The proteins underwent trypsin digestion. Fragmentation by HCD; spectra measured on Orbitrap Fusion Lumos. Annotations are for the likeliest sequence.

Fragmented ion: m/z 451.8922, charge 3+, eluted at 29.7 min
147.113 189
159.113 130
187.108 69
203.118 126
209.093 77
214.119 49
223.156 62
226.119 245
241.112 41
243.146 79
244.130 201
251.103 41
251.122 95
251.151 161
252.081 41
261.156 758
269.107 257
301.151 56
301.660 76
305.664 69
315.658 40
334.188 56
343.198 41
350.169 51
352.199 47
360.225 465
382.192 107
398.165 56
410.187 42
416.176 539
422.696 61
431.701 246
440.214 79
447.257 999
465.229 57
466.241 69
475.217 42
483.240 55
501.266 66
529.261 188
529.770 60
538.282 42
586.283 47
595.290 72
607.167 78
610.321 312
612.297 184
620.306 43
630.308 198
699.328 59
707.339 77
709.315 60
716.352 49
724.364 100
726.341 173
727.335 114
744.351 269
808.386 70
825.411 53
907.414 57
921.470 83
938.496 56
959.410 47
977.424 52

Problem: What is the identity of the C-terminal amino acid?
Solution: Residue: lysine (K).

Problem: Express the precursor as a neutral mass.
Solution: 1352.655 Da [(m/z − 1.00728) × 3].

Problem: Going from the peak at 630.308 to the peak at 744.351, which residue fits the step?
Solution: The distance between the peaks is 114.043, which fits the residue mass of asparagine (N), 114.043.

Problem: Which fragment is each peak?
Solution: 147.113 = y1 | 261.156 = y2 | 360.225 = y3 | 447.257 = y4 | 610.321 = y5 | 305.664 = y5²⁺ | 724.364 = y6 | 825.411 = y7 | 938.496 = y8 | 538.282 = y9²⁺ | 416.176 = b3 | 529.261 = b4 | 630.308 = b5 | 315.658 = b5²⁺ | 744.351 = b6 | 907.414 = b7 | 243.146 = y2-H2O | 244.130 = y2-NH3 | 343.198 = y3-NH3 | 707.339 = y6-NH3 | 808.386 = y7-NH3 | 921.470 = y8-NH3 | 529.770 = y9-NH3²⁺ | 595.290 = y10-NH3²⁺ | 398.165 = b3-H2O | 612.297 = b5-H2O | 726.341 = b6-H2O | 977.424 = b8-NH3 | 251.122 = a2 | 501.266 = a4 | 716.352 = a6 | 159.113 = internal SV-CO | 187.108 = internal SV | 214.119 = internal VN | 223.156 = internal HL-CO | 241.112 = internal MH-CO | 251.103 = internal YS | 251.151 = internal HL | 269.107 = internal MH | 301.151 = internal SVN | 334.188 = internal HLT-H2O | 352.199 = internal HLT | 382.192 = internal MHL | 466.241 = internal HLTN | 483.240 = internal MHLT

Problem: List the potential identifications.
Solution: FMHLTNYSVNK
Confidence: confident, 99%